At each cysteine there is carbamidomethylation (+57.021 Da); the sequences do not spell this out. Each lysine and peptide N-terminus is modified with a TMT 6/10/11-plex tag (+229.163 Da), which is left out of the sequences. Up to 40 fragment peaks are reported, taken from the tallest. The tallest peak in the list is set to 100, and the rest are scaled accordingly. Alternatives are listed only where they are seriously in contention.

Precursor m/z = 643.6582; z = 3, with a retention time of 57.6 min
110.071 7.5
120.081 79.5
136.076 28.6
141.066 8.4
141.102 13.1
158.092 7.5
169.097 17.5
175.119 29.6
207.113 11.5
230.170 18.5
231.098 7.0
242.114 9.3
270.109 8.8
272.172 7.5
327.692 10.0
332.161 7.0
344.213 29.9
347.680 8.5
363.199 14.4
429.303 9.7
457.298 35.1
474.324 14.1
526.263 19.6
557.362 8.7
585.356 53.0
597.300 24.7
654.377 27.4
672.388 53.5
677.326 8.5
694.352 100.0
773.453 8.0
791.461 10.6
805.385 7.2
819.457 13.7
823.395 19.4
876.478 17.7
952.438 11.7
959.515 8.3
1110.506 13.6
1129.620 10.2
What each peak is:
m/z 694.352: y6
m/z 120.081: F immonium
m/z 672.388: b4
m/z 585.356: b3
m/z 457.298: b2
m/z 344.213: b1
m/z 175.119: y1
m/z 136.076: Y immonium
m/z 654.377: b4-H2O
m/z 597.300: y5
m/z 526.263: y4
m/z 823.395: y7
m/z 230.170: tag ion
m/z 876.478: b6
m/z 169.097: internal-PA
m/z 363.199: y3
m/z 819.457: b5
m/z 1110.506: y10
m/z 141.102: internal-PA-CO
m/z 952.438: y8
m/z 791.461: a5
m/z 429.303: a2
m/z 557.362: a3
m/z 347.680: y6^2+
m/z 677.326: y6-NH3
m/z 959.515: b7-H2O
m/z 158.092: y1-NH3
m/z 805.385: y7-H2O
m/z 332.161: internal-PAY
m/z 231.098: internal-TE
Match: NLQSFGTEEPAYSTR
Estimated probability: 99%
Mods: only the fixed ones
Molecular formula: C81[13C]4H130N21[15N]O29
Calculated mass: 1927.9479 Da
Matched intensity: 88%
Bond coverage: 13 of 14
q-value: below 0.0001
Precursor neutral mass: 1927.953 Da
Order taken from the database: S13-T14

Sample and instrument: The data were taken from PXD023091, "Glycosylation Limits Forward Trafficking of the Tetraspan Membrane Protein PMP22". organism=Homo sapiens. Sample details: strain: HEK293; material: cell lysate; treatment: anti-myc co-immunoprecipitation (PMP22 bait); extract: anti-myc immunoprecipitate; method: TMT 6-plex, MudPIT LC-MS/MS. Proteins were cut into peptides with trypsin. The technique used to fragment the peptides was HCD.